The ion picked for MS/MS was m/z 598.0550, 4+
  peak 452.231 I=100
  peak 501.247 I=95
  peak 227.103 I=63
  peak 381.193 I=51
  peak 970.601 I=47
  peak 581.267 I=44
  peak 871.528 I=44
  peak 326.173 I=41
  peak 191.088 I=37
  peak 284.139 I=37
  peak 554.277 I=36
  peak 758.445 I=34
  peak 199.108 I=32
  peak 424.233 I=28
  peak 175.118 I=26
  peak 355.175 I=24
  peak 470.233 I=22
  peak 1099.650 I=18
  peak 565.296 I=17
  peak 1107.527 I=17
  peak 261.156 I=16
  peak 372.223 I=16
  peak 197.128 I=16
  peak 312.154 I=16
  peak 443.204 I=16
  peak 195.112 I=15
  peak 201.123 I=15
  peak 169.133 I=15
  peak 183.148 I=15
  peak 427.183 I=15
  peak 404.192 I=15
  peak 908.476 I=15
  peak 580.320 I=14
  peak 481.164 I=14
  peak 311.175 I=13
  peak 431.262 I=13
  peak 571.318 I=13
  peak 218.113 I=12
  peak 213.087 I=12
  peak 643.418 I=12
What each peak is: 175.118 [y1 +R], 571.318 [y5], 1107.527 [y10], 554.277 [y10 2+], 197.128 [b2 +PV], 312.154 [b3 +D], 470.233 [b5 +AS], 565.296 [b6-H2O], 169.133 [a2]
Proposed sequence: PVDASLIEILAC[Carbamidomethyl]PAC[Carbamidomethyl]HAPLADR, highly likely
Mods: carbamidomethylation on C12 and carbamidomethylation on C15; Monoisotopic mass: 2388.1930 Da; Precursor mass error: -0.9 ppm; Explained intensity: 16%; Order not fixed by the main ion series: P1-V2, A4-S5, L6-C12, P13-A17, P18-D21

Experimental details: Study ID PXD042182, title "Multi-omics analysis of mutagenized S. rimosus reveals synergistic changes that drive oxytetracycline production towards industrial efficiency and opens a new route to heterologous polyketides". Sample species: Streptomyces rimosus subsp. rimosus. Recorded for this sample: material: cells. Digestion of the proteins employed trypsin. What were the spectra measured on? Q Exactive HF. Peaks come from MaxQuant's processed lists, in which most multiply charged fragments are given as 1+.